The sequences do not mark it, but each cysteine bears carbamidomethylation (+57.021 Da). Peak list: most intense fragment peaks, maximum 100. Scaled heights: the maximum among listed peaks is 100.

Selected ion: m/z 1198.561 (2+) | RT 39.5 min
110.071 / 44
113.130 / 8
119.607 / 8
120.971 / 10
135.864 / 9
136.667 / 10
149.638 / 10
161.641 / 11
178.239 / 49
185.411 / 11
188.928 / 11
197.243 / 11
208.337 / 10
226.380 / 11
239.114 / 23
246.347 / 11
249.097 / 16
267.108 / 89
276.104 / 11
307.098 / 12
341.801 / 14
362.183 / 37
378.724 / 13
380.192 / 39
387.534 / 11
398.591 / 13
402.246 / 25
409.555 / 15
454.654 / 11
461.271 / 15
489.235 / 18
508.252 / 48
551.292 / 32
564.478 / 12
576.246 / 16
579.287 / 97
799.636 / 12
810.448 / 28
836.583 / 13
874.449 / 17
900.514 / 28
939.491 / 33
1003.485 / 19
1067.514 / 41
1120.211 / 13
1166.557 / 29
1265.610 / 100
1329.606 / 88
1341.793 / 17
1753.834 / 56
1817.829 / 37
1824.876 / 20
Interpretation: HEIQAPIYDPNDEPLM(ox)DNIR
Confidence: 0.90
Modified residues: oxidation on M16
Calculated monoisotopic mass: 2395.1114 Da
Cleavages seen: 8 of 19
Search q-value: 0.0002
Precursor neutral mass: 2395.107 Da
Ion assignments: 110.071 -> H immonium | 239.114 -> a2 | 249.097 -> b2-H2O | 267.108 -> b2 | 362.183 -> b3-H2O | 380.192 -> b3 | 402.246 -> y3 | 489.235 -> internal PIYD | 508.252 -> b4 | 551.292 -> a5 | 579.287 -> b5 | 810.448 -> y7-CH4SO | 874.449 -> y7 | 939.491 -> y8-CH4SO | 1003.485 -> y8 | 1067.514 -> b9 | 1166.557 -> parent-CH4SO²⁺ | 1265.610 -> y11-CH4SO | 1329.606 -> y11 | 1753.834 -> y15-CH4SO | 1817.829 -> y15 | 1824.876 -> y16-CH4SO

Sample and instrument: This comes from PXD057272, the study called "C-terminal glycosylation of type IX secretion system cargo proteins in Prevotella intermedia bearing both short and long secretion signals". Organism(s): Prevotella intermedia ATCC 25611 = DSM 20706. Recorded for this sample: strain: ATCC 25611; medium: brain-heart infusion and tryptic soy broth with hemin, vitamin K and cysteine; time: 24 h growth. Enzyme: trypsin. Measured on Orbitrap Fusion Lumos (HCD).